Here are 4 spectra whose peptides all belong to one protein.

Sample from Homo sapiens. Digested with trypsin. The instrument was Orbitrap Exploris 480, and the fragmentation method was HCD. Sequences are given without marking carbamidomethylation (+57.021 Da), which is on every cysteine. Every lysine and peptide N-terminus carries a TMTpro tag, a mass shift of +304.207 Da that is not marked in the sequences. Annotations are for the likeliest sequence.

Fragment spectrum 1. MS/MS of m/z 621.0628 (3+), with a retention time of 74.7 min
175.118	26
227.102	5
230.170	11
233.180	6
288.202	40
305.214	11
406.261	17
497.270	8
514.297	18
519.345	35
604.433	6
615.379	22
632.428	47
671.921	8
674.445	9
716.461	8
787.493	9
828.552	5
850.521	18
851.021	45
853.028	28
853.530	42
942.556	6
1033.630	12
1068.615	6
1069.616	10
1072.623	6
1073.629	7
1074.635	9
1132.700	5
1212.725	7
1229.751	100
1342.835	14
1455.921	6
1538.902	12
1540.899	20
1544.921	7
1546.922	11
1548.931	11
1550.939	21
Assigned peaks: 175.118 [y(1) +R] | 288.202 [y(2) +I] | 514.297 [y(4) +PE] | 1033.630 [y(6) +SK] | 1132.700 [y(7) +V] | 1229.751 [y(8) +P] | 615.379 [y(8)(2+)] | 1342.835 [y(9) +L] | 671.921 [y(9)(2+)] | 1455.921 [y(10) +L] | 406.261 [b(1) +T] | 519.345 [b(2) +L] | 632.428 [b(3) +L] | 828.552 [b(5) +PV] | 674.445 [b(7)(2+) +SK] | 787.493 [b(9)(2+) +PE] | 497.270 [y(4)-17] | 1212.725 [y(8)-17] | 604.433 [a(3)] | 227.102 [int PE] | 716.461 [int PVSK] | 942.556 [int PVSKPE] | 305.214 [tag ion]
Top candidate: TLLPVSKPEIR
Estimated confidence: high, 99%
Also possible: none

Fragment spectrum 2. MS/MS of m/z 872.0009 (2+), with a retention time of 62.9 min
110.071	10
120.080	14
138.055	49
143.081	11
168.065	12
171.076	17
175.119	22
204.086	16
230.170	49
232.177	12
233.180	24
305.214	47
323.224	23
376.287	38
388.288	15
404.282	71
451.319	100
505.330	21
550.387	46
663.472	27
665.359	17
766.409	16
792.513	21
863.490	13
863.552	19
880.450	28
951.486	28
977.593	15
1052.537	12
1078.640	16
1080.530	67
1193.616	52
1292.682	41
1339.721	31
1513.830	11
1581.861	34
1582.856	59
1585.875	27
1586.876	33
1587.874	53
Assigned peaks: 451.319 [y(1) +K] | 550.387 [y(2) +V] | 663.472 [y(3) +L] | 792.513 [y(4) +E] | 863.552 [y(5) +A] | 977.593 [y(6) +N] | 1078.640 [y(7) +T] | 1339.721 [y(9) +TC] | 404.282 [b(1) +V] | 505.330 [b(2) +T] | 665.359 [b(3) +C] | 766.409 [b(4) +T] | 880.450 [b(5) +N] | 951.486 [b(6) +A] | 1080.530 [b(7) +E] | 1193.616 [b(8) +L] | 1292.682 [b(9) +V] | 376.287 [a(1)] | 1052.537 [a(7)] | 863.490 [parent-17(2+)] | 305.214 [tag ion]
Top candidate: VTCTNAELVK
Estimated confidence: high, 99%
Also possible: none

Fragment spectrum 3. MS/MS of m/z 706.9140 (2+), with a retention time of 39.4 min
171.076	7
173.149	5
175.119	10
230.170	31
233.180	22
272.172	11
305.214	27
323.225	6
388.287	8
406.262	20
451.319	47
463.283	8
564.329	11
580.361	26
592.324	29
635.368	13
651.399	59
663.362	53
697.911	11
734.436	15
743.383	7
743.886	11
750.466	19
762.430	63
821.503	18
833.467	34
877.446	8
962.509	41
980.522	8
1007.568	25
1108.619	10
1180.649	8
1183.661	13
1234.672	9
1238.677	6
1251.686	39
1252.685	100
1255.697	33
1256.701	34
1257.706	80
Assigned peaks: 451.319 [y(1) +K] | 580.361 [y(2) +E] | 651.399 [y(3) +A] | 750.466 [y(4) +V] | 821.503 [y(5) +A] | 1007.568 [y(7) +GE] | 406.262 [b(1) +T] | 463.283 [b(2) +G] | 592.324 [b(3) +E] | 663.362 [b(4) +A] | 762.430 [b(5) +V] | 833.467 [b(6) +A] | 962.509 [b(7) +E] | 564.329 [a(3)] | 635.368 [a(4)] | 734.436 [a(5)] | 697.911 [parent-18(2+)] | 305.214 [tag ion]
Top candidate: TGEAVAEK
Estimated confidence: high, 99%
Also possible: none

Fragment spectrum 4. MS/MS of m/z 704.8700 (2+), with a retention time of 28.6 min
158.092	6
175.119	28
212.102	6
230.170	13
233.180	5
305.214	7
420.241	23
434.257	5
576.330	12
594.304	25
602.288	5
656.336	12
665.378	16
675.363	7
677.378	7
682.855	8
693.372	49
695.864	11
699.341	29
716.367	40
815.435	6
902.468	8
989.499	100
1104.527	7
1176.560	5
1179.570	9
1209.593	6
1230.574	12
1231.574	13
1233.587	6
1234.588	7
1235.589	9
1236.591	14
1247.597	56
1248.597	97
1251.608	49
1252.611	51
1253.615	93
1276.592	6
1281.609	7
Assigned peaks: 175.119 [y(1) +R] | 716.367 [y(7)] | 815.435 [y(8) +V] | 902.468 [y(9) +S] | 989.499 [y(10) +S] | 420.241 [b(1) +D] | 594.304 [b(3) +SS] | 693.372 [b(4) +V] | 158.092 [y(1)-17] | 602.288 [y(6)-17] | 699.341 [y(7)-17] | 675.363 [b(4)-18] | 665.378 [a(4)] | 695.864 [parent-18(2+)] | 305.214 [tag ion]
Top candidate: DSSVPNTGTAR
Estimated confidence: high, 99%
Also possible: none

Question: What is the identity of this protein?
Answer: Complement C5 (C5, P01031).